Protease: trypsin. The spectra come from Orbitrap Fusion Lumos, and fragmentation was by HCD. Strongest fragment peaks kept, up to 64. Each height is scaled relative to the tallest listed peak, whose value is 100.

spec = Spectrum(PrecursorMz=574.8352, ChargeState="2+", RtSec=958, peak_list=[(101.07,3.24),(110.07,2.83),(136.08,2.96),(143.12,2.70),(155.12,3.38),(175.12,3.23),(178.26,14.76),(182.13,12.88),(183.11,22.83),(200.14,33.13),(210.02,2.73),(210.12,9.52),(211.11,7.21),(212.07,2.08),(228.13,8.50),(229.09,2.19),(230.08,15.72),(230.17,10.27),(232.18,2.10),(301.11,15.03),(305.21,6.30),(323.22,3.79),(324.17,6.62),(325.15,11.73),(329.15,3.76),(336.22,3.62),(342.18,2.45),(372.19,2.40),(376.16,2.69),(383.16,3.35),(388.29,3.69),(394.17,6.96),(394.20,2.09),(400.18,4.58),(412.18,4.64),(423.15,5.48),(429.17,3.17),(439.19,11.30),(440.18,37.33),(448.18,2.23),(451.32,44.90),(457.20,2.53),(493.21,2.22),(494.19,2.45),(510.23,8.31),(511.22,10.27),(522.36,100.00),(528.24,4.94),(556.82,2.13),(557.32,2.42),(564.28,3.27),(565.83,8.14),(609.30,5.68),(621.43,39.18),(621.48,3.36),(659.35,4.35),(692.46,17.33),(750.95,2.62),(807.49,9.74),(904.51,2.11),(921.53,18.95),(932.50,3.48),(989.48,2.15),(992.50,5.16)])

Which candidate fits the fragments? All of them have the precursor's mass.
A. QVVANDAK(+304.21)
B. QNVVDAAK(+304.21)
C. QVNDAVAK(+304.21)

Result: C, QVNDAVAK(+304.21). Matched ions (b and y): 4 for A, 4 for B and 10 for C.

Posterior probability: 0.99
What each peak is:
a1: 101.07
a2: 200.14
b2-H2O: 210.12
b2-NH3: 211.11
b2: 228.13
internal ND: 230.08
internal NDA: 301.11
tag ion: 305.21
b3-H2O: 324.17
b3-NH3: 325.15
internal VND: 329.15
b3: 342.18
internal VNDA: 400.18
b4-H2O: 439.19
b4-NH3: 440.18
y1: 451.32
b4: 457.20
b5-H2O: 510.23
b5-NH3: 511.22
y2: 522.36
b5: 528.24
p-H2O^2+: 565.83
b6-H2O: 609.30
y3: 621.43
y4: 692.46
y5: 807.49
y6-NH3: 904.51
y6: 921.53